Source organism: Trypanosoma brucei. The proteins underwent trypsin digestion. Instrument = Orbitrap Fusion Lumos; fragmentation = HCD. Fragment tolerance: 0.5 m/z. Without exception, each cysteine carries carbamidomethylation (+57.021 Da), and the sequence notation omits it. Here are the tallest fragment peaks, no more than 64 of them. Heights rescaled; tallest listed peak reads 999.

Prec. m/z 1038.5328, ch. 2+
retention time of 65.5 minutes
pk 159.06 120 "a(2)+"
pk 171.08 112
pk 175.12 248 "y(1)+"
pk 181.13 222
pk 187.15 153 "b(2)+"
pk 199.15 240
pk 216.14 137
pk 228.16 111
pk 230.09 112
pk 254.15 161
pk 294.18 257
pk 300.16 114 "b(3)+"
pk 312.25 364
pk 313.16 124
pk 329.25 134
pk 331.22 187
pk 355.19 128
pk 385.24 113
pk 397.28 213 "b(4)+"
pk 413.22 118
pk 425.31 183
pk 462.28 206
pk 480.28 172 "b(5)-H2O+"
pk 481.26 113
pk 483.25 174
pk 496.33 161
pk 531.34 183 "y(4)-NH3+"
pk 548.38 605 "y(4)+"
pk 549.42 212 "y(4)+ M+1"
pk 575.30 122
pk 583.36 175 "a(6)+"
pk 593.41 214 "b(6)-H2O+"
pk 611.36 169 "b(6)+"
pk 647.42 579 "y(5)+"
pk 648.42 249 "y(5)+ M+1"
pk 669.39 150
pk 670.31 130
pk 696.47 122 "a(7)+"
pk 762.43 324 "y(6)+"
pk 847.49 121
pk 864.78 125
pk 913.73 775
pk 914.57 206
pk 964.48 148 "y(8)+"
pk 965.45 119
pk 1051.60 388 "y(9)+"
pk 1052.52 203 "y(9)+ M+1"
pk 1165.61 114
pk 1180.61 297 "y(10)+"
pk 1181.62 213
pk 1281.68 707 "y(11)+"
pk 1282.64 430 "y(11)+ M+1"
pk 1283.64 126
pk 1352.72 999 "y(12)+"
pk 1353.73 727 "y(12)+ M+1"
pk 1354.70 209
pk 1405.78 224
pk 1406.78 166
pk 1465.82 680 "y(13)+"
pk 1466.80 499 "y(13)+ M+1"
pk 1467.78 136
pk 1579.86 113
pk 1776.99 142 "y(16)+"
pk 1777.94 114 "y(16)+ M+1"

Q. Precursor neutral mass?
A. That works out to 2075.051 Da: (m/z − 1.00728) × 2.

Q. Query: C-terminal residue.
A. Arginine [R].

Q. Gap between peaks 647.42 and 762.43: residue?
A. They sit 115.01 apart, and that matches aspartate (D) (residue mass 115.03).

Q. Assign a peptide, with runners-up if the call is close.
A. EGLPTLLATESSDDVPYIR
Confidence: confident
Close rivals: nothing close

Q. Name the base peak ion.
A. For m/z 1352.72, the assignment is y(12)+: the last 12 residues (ATESSDDVPYIR), charge 1+.

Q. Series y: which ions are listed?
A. y1, y4, y5, y6, y8, y9, y10, y11, y12, y13 and y16.